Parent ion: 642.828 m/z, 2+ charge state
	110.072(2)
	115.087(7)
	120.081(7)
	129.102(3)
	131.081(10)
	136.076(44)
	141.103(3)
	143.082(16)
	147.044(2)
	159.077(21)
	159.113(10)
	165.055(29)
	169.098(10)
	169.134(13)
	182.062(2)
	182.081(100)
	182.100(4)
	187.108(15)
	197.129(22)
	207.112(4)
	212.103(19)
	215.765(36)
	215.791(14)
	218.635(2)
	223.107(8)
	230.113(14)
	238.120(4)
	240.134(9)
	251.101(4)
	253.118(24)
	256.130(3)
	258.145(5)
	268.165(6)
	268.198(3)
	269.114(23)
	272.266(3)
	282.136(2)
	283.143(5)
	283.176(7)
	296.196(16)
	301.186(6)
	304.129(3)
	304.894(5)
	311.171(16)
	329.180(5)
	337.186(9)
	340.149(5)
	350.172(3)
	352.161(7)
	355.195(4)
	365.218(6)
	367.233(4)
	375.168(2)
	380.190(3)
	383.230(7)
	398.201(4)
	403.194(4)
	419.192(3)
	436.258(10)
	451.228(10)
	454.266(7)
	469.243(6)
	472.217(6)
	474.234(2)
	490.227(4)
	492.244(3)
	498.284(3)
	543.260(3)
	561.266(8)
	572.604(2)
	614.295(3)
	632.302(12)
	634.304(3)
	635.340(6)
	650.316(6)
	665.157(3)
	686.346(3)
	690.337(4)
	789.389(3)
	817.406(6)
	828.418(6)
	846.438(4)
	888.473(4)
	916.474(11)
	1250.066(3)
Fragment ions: 115.09 is a2; 136.08 is imm. Y; 143.08 is b2; 182.08 is y1; 212.10 is b3-H2O; 230.11 is b3; 238.12 is int(SAP-H2O); 240.13 is int(ASV-H2O); 253.12 is y2; 256.13 is int(SAP); 258.15 is int(ASV); 268.17 is int(APV); 296.20 is int(PVV); 301.19 is a4; 311.17 is b4-H2O; 329.18 is b4; 340.15 is y3; 350.17 is int(SVY); 355.20 is int(SAPV); 367.23 is int(APVV); 383.23 is int(PVVS); 419.19 is int(YSAP); 454.27 is int(PVVSA); 474.23 is b5-H2O; 492.24 is b5; 561.27 is b6-H2O; 632.30 is b7-H2O; 635.34 is y6; 650.32 is b7; 828.42 is b9-H2O; 846.44 is b9
Potential peptides:
#1 AASVYSAPVVSAY 0.99
Chemical formula: C59H89N13O19; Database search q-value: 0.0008; Protein match: Uncharacterized protein (HERILL_LOCUS4050, A0A7R8UHV2); Position in protein: 33-45; Organism: Hermetia illucens; Observed mass: 1283.641 Da; Residues the ladder does not order: S6-A7, P8-V9

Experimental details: The sample originates from Hermetia illucens. Conditions of this sample: material: whole larvae; time: fifth-instar larvae, 24 h after challenge; treatment: untreated control; extract: 8 M urea lysate, ultrafiltration filtrate (peptides). The peptides were measured without protease digestion. Instrument = Q Exactive HF-X; fragmentation = HCD.